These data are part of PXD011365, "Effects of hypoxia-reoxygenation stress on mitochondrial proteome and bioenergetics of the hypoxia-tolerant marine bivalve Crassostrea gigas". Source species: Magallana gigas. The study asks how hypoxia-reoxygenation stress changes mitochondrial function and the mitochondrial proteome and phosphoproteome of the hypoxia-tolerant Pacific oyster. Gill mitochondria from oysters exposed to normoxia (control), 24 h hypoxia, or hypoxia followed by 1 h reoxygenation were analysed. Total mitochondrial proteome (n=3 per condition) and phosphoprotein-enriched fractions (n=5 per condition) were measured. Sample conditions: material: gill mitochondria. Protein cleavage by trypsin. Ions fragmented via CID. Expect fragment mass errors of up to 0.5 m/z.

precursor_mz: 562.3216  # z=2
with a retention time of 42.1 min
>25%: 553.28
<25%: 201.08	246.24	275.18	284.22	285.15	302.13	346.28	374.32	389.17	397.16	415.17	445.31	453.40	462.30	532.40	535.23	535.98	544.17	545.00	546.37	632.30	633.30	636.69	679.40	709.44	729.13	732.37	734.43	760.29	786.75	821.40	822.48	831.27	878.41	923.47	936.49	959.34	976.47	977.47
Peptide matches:
- SLTLYTAQVK: very high
Molecular formula: C51H86N12O16 | Theoretical neutral mass: 1122.6285 Da | Precursor error: +0.2 ppm | Share of listed intensity explained: 62% | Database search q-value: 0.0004
Matched peaks: 201.08 b2; 246.24 y2; 284.22 b3-H2O; 285.15 b3-NH3; 302.13 b3; 374.32 y3; 397.16 b4-H2O; 415.17 b4; 445.31 y4; 462.30 y8++; 546.37 y5; 553.28 p-H2O++; 679.40 b6; 709.44 y6; 732.37 b7-H2O; 822.48 y7; 878.41 b8; 923.47 y8; 977.47 b9